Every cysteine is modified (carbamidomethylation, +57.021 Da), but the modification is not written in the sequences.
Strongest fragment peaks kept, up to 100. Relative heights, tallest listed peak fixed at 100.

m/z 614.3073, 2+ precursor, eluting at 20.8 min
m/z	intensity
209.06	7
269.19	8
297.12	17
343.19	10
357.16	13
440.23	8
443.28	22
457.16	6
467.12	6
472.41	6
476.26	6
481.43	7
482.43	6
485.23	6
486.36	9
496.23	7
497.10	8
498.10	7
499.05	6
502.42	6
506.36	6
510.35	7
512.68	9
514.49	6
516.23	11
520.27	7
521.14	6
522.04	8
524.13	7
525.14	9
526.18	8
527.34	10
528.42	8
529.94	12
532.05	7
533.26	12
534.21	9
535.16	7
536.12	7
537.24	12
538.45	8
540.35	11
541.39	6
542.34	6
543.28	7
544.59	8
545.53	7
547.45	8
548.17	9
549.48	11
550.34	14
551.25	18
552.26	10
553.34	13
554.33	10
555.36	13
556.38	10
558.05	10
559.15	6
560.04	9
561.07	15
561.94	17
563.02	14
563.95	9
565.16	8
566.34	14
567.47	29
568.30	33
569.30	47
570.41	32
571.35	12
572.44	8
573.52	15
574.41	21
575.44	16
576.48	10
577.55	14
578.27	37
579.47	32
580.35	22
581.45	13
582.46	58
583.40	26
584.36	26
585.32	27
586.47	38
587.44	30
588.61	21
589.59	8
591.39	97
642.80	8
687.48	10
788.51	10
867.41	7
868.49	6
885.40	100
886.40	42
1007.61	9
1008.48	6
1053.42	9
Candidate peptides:
- AS(+27.99)RPPASTGAER, probability 45%
- (+27.99)-ASRPPASTGAER, probability 35%
These differ only in where the modification sits.
From protein: Trans-sialidase (TCDM_03085, V5DL56) | Species: Trypanosoma cruzi
Peak annotations (best match): 533.26: y5 | 788.51: y8 | 885.40: y9 | 443.28: y9++ | 343.19: b3 | 440.23: b4 | 537.24: b5 | 1053.42: b11 | 357.16: y3-H2O | 516.23: y5-NH3 | 867.41: y9-H2O | 520.27: b5-NH3 | 886.40: y9 M+1

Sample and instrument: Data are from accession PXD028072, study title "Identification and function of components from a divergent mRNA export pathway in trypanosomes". This sample is of Trypanosoma cruzi Dm28c origin. The sample was digested using trypsin. The instrument was LTQ Orbitrap XL ETD. The fragment scans are low resolution (about ±0.5 m/z).